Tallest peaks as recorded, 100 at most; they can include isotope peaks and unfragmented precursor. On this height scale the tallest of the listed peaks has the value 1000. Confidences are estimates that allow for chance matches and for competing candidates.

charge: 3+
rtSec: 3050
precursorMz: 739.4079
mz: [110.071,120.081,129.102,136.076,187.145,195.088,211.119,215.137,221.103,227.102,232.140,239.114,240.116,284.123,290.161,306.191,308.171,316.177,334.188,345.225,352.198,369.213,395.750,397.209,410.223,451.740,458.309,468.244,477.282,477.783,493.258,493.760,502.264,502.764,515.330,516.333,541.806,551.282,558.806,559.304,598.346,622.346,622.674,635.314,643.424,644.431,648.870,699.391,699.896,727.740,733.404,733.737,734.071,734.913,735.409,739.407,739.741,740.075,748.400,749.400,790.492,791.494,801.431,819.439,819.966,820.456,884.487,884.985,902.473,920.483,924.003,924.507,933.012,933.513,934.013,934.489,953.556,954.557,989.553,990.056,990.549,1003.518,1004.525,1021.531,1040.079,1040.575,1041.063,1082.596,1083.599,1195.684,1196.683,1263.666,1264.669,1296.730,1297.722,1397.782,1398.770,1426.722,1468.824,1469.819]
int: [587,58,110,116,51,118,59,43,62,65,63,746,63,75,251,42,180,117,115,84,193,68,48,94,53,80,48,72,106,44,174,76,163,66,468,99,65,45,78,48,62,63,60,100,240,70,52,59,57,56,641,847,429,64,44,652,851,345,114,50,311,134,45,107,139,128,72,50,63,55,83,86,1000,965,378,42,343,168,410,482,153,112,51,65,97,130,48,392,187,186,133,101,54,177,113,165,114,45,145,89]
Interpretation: HTLPEGLATTLEYFKGILGR (near certain, 99%)
Formula: C102H162N26O29
Theoretical neutral mass: 2215.2001 Da
Error: +0.8 ppm
Explained intensity: 91%
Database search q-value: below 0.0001
From protein: NAD-dependent epimerase/dehydratase (Amuc_0029, B2UL87)
Location: 289-308
Observed mass: 2215.202 Da
Order not fixed by the main ion series: G19-R20
Labelled peaks:
- 110.071: imm(H)
- 120.081: imm(F)
- 136.076: imm(Y)
- 211.119: a2+
- 221.103: b2-H2O+
- 227.102: internal PE
- 232.140: y2+
- 239.114: b2+
- 240.116: b2+ iso1
- 284.123: internal PEG
- 334.188: b3-H2O+
- 345.225: y3+
- 352.198: b3+
- 395.750: y7++
- 397.209: internal LPEG
- 410.223: b8++
- 451.740: b9-H2O++
- 458.309: y4+
- 468.244: internal PEGLA
- 477.282: y8++
- 477.783: y8++ iso1
- 502.264: b10-H2O++
- 502.764: b10-H2O++ iso1
- 515.330: y5+
- 516.333: y5+ iso1
- 541.806: y9++
- 558.806: b11-H2O++
- 559.304: b11-H2O++ iso1
- 598.346: y10++
- 622.346: y17+++
- 622.674: y17+++ iso1
- 635.314: b6+
- 643.424: y6+
- 644.431: y6+ iso1
- 648.870: y11++
- 699.391: y12++
- 699.896: y12++ iso1
- 733.404: precursor-H2O+++
- 733.737: precursor-H2O+++ iso1
- 734.071: precursor-H2O+++ iso2
- 734.913: y13++
- 735.409: y13++ iso1
- 739.407: precursor+++
- 739.741: precursor+++ iso1
- 740.075: precursor+++ iso2
- 748.400: b7+
- 749.400: b7+ iso1
- 790.492: y7+
- 791.494: y7+ iso1
- 801.431: b8-H2O+
- 819.439: b8+
- 819.966: y15++
- 884.487: y16++
- 884.985: y16++ iso1
- 902.473: b9-H2O+
- 920.483: b9+
- 924.003: y17-H2O++
- 924.507: y17-H2O++ iso1
- 933.012: y17++
- 933.513: y17++ iso1
- 934.013: y17++ iso2
- 953.556: y8+
- 954.557: y8+ iso1
- 989.553: y18++
- 990.056: y18++ iso1
- 990.549: y18++ iso2
- 1003.518: b10-H2O+
- 1004.525: b10-H2O+ iso1
- 1021.531: b10+
- 1040.079: y19++
- 1040.575: y19++ iso1
- 1082.596: y9+
- 1083.599: y9+ iso1
- 1195.684: y10+
- 1196.683: y10+ iso1
- 1263.666: b12+
- 1264.669: b12+ iso1
- 1296.730: y11+
- 1297.722: y11+ iso1
- 1397.782: y12+
- 1426.722: b13+
- 1468.824: y13+
- 1469.819: y13+ iso1

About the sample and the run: The sample analysed here came from Akkermansia muciniphila ATCC BAA-835. Sample details: strain: MucT (ATCC BAA-835); material: cells; medium: basal medium; treatment: vehicle control; time: 21 h. Protein cleavage by trypsin. MS2 spectra: HCD, acquired on Orbitrap Exploris 480.